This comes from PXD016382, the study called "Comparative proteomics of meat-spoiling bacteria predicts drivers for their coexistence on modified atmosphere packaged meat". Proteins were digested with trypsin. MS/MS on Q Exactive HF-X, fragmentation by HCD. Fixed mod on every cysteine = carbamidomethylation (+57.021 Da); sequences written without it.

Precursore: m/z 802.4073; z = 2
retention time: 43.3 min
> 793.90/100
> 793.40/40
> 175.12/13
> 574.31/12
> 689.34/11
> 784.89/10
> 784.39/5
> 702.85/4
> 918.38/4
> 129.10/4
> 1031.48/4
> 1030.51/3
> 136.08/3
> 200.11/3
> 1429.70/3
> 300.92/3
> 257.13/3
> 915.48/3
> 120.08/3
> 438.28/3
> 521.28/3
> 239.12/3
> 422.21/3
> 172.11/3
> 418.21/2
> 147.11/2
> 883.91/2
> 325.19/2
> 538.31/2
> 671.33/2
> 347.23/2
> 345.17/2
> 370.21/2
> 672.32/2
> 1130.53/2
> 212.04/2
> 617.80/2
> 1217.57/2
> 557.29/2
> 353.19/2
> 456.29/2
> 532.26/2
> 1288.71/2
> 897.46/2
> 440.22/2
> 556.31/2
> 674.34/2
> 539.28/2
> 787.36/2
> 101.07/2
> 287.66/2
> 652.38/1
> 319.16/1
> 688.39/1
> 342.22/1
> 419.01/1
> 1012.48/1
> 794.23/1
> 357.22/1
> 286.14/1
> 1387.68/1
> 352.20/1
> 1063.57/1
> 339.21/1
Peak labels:
175.12	y1
418.21	y3
574.31	y4
689.34	y5
617.80	y10++
674.34	y11++
702.85	y12++
200.11	b2
257.13	b3
370.21	b4
556.31	b6
915.48	b9
1030.51	b10
1429.70	b13
557.29	y4-NH3
671.33	y5-H2O
672.32	y5-NH3
918.38	y7-NH3
1031.48	y8-NH3
1130.53	y9-NH3
1217.57	y10-NH3
1387.68	y12-NH3
239.12	b3-H2O
352.20	b4-H2O
353.19	b4-NH3
440.22	b5-NH3
538.31	b6-H2O
539.28	b6-NH3
652.38	b7-NH3
897.46	b9-H2O
1012.48	b10-H2O
101.07	a1
172.11	a2
342.22	a4
793.40	p-H2O++
793.90	p-NH3++
357.22	int GLSV
Rank 1: QAGLSVLMDDRNER (prob. 99%)
PTMs: none; Chemical formula: C64H110N22O24S; Matched intensity: 79%; From protein: Proline--tRNA ligase (proS, A0AAW9JR97); Observed mass: 1602.800 Da